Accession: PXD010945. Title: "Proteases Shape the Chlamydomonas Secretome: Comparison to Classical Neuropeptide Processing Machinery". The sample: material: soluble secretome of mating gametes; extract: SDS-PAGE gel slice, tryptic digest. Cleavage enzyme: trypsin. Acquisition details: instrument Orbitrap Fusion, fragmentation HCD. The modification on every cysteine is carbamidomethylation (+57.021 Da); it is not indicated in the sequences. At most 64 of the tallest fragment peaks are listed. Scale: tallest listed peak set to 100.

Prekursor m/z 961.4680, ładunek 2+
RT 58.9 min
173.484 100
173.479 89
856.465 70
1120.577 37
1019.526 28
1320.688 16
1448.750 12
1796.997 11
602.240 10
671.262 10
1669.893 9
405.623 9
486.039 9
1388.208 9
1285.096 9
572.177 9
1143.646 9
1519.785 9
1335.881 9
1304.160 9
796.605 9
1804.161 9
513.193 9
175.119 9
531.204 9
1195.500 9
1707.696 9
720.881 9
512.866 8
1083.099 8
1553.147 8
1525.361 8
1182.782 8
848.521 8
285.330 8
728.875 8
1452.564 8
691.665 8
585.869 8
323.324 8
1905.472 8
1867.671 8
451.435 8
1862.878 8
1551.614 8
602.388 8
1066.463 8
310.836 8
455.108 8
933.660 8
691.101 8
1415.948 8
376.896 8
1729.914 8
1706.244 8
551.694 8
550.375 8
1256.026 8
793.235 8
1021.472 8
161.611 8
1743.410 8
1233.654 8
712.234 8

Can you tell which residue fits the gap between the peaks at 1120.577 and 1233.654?
Here the gap is 113.077, a match for leucine or isoleucine (L/I) with its residue mass of 113.084.

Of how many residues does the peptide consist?
19 residues.

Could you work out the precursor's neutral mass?
1920.921 Da, where the mass equals 2 times (m/z − 1.00728).

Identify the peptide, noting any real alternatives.
ESADAGASLTYPQQAGTVR (confidence 0.99)

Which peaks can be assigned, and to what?
175.119 = y1 | 513.193 = b6-18 | 531.204 = b6 | 602.240 = b7 | 671.262 = b8-18 | 856.465 = y8 | 1019.526 = y9 | 1066.463 = b11 | 1120.577 = y10 | 1233.654 = y11 | 1320.688 = y12 | 1448.750 = y14 | 1519.785 = y15

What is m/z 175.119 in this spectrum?
The signal at m/z 175.119 corresponds to y1, namely the last residue (R), charge 1+.

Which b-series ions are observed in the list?
b6, b7 and b11.

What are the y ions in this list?
y1, y8, y9, y10, y11, y12, y14 and y15.

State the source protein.
Eukaryotic translation initiation factor 5A (CHLRE_02g097400v5, A8I297), residues 10 to 28.